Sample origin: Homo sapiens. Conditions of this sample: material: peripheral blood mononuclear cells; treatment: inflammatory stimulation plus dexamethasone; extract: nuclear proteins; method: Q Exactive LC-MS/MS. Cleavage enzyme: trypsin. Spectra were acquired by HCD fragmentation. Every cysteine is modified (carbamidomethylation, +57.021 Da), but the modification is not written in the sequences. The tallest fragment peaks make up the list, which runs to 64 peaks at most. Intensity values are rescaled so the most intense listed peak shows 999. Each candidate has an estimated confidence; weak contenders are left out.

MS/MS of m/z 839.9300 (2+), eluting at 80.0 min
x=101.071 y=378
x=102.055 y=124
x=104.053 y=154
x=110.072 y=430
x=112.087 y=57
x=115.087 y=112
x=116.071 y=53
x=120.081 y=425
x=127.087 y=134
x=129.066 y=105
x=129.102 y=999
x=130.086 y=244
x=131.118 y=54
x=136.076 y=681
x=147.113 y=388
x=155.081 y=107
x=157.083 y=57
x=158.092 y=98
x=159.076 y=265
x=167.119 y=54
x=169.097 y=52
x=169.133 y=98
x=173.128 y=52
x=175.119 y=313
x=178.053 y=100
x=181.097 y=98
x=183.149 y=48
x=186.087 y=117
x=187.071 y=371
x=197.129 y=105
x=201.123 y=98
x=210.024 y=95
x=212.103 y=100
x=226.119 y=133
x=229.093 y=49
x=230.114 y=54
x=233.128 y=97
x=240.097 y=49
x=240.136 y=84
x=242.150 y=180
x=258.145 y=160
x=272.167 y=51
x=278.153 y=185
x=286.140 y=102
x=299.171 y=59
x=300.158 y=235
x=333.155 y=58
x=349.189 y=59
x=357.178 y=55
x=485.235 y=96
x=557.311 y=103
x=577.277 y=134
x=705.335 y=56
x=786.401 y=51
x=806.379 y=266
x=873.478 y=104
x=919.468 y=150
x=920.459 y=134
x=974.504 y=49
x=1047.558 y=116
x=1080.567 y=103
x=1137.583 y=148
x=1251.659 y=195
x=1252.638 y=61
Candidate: DALQGFKITQNNAMK
Est. probability: 99%
Close rivals: none found
Error: -3.2 ppm
Bonds covered: 12 of 14
Organism: Homo sapiens
Residues whose order the peaks leave open: D1-A2
Peak annotations:
| m/z | ion |
|---|---|
| 147.113 | y1 |
| 278.153 | y2 |
| 349.189 | y3 |
| 577.277 | y5 |
| 705.335 | y6 |
| 806.379 | y7 |
| 919.468 | y8 |
| 1047.558 | y9 |
| 1251.659 | y11 |
| 187.071 | b2 |
| 300.158 | b3 |
| 485.235 | b5 |
| 873.478 | b8 |
| 129.102 | y1-H2O |
| 130.086 | y1-NH3 |
| 159.076 | a2 |
| 299.171 | int(LQG) |
| 333.155 | int(QGF) |
| 101.071 | immonium Q |
| 104.053 | immonium M |
| 120.081 | immonium F |